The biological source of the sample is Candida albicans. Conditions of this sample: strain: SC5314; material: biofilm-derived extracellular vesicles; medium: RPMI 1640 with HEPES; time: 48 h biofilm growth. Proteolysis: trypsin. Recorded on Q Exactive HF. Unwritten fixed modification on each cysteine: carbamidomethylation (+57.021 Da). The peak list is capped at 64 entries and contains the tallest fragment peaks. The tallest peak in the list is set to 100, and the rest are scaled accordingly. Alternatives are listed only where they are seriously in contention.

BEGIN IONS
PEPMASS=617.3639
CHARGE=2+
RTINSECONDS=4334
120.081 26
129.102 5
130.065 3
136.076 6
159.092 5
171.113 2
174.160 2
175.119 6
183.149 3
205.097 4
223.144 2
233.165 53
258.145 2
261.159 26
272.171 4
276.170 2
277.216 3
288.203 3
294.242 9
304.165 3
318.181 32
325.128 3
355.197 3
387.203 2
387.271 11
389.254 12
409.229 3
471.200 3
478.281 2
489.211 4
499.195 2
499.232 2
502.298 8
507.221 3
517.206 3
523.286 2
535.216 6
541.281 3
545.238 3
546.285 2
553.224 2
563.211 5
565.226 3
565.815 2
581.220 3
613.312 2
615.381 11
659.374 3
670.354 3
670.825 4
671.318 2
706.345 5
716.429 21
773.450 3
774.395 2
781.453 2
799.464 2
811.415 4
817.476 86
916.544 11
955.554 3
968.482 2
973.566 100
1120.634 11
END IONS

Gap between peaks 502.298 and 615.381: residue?
The spacing comes out at 113.083. That corresponds to leucine or isoleucine (L/I), residue mass 113.084.

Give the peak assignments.
175.119 = y1+, 288.203 = y2+, 387.271 = y3+, 502.298 = y4+, 615.381 = y5+, 716.429 = y6+, 817.476 = y7+, 916.544 = y8+, 973.566 = y9+, 1120.634 = y10+, 261.159 = b2+, 318.181 = b3+, 799.464 = y7-H2O+, 955.554 = y9-H2O+, 478.281 = y9-H2O++, 233.165 = a2+, 205.097 = FG internal, 258.145 = GVT internal, 304.165 = FGV internal, 120.081 = F immonium

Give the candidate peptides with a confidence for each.
1. LFGVTTLDVLR (0.95)

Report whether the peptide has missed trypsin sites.
Missed cleavages: none.